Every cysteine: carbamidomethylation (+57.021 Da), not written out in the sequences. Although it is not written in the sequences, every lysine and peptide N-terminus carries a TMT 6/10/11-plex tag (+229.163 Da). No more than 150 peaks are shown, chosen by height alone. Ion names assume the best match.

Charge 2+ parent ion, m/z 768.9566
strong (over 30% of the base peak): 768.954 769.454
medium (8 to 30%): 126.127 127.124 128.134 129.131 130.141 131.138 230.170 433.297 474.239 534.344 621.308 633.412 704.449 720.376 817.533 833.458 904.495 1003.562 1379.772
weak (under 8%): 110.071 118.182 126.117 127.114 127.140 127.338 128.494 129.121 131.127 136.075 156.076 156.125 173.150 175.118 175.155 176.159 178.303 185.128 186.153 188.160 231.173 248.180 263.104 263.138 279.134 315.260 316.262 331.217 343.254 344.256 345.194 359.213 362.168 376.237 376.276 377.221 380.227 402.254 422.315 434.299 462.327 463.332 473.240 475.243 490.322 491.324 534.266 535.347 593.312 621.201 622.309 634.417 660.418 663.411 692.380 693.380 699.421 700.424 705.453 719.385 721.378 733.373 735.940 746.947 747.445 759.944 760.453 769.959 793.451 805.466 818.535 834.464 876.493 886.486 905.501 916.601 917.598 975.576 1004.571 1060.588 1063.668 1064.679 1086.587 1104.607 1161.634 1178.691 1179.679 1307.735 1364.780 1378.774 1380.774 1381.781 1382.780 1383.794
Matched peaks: 376.276: y1 +K, 433.297: y2 +G, 534.344: y3 +T, 633.412: y4 +V, 704.449: y5 +A, 817.533: y6 +L, 916.601: y7 +V, 1063.668: y8 +F, 1178.691: y9 +D, 359.213: b1 +E, 474.239: b2 +D, 621.308: b3 +F, 720.376: b4 +V, 833.458: b5 +L, 904.495: b6 +A, 1003.562: b7 +V, 1104.607: b8 +T, 1161.634: b9 +G, 886.486: b6-H2O, 331.217: a1, 593.312: a3, 692.380: a4, 805.466: a5, 975.576: a7, 759.944: parent-H2O^2, 768.954: parent^2, 185.128: LA internal, 263.104: DF internal, 362.168: DFV internal, 230.170: whole tag, 126.117: reporter ion, 126.127: reporter ion, 127.124: reporter ion, 127.140: reporter ion, 128.134: reporter ion, 129.131: reporter ion, 130.141: reporter ion, 131.138: reporter ion, 231.173: whole tag isotope, 434.299: y2 isotope, 475.243: b2 isotope, 535.347: y3 isotope, 622.309: b3 isotope, 634.417: y4 isotope, 693.380: a4 isotope, 705.453: y5 isotope, 721.378: b4 isotope, 769.454: parent^2 isotope, 769.959: parent^2 2nd isotope, 818.535: y6 isotope, 834.464: b5 isotope, 905.501: b6 isotope, 917.598: y7 isotope, 1004.571: b7 isotope, 1064.679: y8 isotope
Putative peptide: EDFVLAVTGK
Confidence: firm
Other possibilities: none found
PTMs: only the fixed ones | Elemental formula: C65[13C]8H119N13[15N]2O20 | Backbone bonds with an ion: 9 of 9 | Protein: Nuclear factor 1 C-type (Nfic, P70255) | Protein positions: 90-99 | Protein's organism: Mus musculus | Stretches of unproven order: none

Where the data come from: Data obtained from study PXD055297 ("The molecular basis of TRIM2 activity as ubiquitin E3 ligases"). The study's record names Homo sapiens and Mus musculus. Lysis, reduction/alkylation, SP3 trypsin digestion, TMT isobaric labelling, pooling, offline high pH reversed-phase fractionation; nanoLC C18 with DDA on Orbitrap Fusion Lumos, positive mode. Protein digestion was performed with trypsin. Fragmentation | HCD.